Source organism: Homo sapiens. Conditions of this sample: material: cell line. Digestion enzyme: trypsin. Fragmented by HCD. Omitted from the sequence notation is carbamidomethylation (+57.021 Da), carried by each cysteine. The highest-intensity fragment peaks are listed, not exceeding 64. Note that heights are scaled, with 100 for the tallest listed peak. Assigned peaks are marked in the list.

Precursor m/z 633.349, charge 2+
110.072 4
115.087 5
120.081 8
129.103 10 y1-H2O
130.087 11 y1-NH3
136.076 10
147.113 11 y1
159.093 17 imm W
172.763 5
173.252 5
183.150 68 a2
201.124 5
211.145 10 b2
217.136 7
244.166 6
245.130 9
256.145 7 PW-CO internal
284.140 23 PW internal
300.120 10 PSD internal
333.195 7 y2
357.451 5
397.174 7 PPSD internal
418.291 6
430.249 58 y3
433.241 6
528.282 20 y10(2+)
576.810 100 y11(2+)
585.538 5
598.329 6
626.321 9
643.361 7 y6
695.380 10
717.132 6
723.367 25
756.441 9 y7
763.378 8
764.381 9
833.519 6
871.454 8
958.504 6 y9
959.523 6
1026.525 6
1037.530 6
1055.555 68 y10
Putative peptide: LPPSDLGGVPWK, 99%
Mods: none
Theoretical neutral mass: 1264.6816 Da
Measured neutral mass: 1264.683 Da
Stretches of unproven order: S4-D5, G7-V9